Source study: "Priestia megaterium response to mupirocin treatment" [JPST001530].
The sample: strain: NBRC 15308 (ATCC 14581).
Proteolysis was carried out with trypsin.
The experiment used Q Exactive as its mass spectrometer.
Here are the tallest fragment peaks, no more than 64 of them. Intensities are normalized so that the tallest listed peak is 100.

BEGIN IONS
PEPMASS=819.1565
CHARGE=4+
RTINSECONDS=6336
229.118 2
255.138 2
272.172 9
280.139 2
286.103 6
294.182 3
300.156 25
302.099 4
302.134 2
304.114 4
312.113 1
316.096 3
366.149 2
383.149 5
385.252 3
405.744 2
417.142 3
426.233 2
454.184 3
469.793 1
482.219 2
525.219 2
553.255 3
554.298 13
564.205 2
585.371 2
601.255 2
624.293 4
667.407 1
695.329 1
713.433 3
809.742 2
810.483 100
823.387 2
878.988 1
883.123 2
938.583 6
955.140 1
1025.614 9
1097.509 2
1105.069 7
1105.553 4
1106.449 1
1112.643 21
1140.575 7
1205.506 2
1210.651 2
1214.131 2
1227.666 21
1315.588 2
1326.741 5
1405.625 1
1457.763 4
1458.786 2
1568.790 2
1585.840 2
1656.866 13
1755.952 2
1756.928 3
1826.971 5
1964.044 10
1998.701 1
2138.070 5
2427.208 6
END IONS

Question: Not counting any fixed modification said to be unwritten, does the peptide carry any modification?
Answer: No reportable modification.

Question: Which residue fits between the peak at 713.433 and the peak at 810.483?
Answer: The observed gap, 97.050, agrees with the residue mass of proline (P), 97.053.

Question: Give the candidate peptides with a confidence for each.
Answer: AEVITDSMFAACAHAVAQMVDSSKPGASLLPR, almost certain

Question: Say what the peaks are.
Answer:
272.172 y2
385.252 y3
585.371 y5
713.433 y7
810.483 y8
405.744 y8++
938.583 y9
469.793 y9++
1025.614 y10
1112.643 y11
1227.666 y12
1326.741 y13
1457.763 y14
1585.840 y15
1656.866 y16
1755.952 y17
1826.971 y18
1964.044 y19
2138.070 y21
1105.069 y22++
1140.575 y23++
2427.208 y24
1214.131 y24++
809.742 y24+++
300.156 b3
1210.651 y12-NH3
1568.790 y15-NH3
229.118 int(EV)
280.139 int(AHA)
286.103 int(TDS-H2O)
302.134 int(VDS)
304.114 int(TDS)
312.113 int(CAH)
366.149 int(SMF)
383.149 int(ACAH)
426.233 int(PGASL)